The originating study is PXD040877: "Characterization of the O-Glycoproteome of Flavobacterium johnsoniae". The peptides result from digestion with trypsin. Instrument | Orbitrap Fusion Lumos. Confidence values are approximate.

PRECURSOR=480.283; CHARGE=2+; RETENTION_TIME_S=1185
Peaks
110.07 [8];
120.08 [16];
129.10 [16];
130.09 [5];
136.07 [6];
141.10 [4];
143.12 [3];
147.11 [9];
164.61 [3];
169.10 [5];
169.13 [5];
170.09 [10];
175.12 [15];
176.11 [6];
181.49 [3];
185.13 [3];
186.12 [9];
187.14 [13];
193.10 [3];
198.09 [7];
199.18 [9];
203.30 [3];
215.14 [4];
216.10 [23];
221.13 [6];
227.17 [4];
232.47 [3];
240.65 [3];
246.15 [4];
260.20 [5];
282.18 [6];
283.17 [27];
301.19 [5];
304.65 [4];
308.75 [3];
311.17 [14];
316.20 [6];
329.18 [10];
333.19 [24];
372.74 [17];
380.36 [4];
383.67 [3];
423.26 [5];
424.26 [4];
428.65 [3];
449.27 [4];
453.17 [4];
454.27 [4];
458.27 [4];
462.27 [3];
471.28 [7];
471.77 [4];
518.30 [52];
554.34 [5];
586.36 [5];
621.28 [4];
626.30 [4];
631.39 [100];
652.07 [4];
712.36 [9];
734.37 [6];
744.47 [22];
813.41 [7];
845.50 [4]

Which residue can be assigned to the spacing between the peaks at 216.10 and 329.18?
Difference 113.08, in line with leucine or isoleucine (L/I) (residue mass 113.08).

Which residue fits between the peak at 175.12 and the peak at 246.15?
The step is 71.03; alanine (A) has residue mass 71.04 and matches it.

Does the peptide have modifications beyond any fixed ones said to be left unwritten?
Yes, this peptide has carbamidomethylation on K6.

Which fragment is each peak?
y5 631.39, y4 518.30, y3 333.19, b3 216.10, y6 744.47, y6^2 372.74, y1 175.12, b4-18 311.17, int TI-28 187.14, b4 329.18, int IL-28 199.18, parent-18^2 471.28, b3-18 198.09, y5^2 316.20, y7^2 423.26, a4 301.19, b5-18 424.26, parent-17^2 471.77, int TI 215.14, int IL 227.17, y2 246.15

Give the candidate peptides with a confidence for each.
GGTILK(cam)SAR, probability 0.90

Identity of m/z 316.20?
Assignment for m/z 316.20: y5^2, i.e. the last 5 residues (LKSAR), charge 2+.

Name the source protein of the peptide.
ATP-dependent 6-phosphofructokinase (pfkA, A5FB25), residues 68 to 76.

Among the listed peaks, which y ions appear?
y1, y2, y3, y4, y5, y6 and y7.

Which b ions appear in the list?
b3 and b4.